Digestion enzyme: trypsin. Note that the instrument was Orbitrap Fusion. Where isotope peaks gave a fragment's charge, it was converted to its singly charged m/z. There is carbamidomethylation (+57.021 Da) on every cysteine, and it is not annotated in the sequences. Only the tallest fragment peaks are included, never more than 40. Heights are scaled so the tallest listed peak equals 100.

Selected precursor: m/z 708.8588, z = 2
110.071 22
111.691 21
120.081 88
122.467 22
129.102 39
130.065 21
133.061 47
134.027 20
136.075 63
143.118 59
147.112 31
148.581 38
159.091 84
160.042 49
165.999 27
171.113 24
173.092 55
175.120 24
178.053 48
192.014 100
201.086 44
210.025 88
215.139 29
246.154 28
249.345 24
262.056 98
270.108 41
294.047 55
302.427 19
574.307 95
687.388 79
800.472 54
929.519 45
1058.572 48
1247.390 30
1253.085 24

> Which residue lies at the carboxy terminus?
Arginine, symbol R.

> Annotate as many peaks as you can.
{"175.120": "y1 +R", "246.154": "y2 +A", "574.307": "y5 +AWA", "687.388": "y6 +I", "800.472": "y7 +L", "929.519": "y8 +E", "1058.572": "y9 +E", "201.086": "b2 +EA", "270.108": "b3-H2O", "173.092": "a2", "159.091": "immonium W"}

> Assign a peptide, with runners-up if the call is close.
EASAEELIAWAAR
Chance of being right: 0.99

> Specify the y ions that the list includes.
y1, y2, y5, y6, y7, y8 and y9.

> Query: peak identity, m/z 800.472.
m/z 800.472, ion y7, the last 7 residues (LIAWAAR), charge 1+.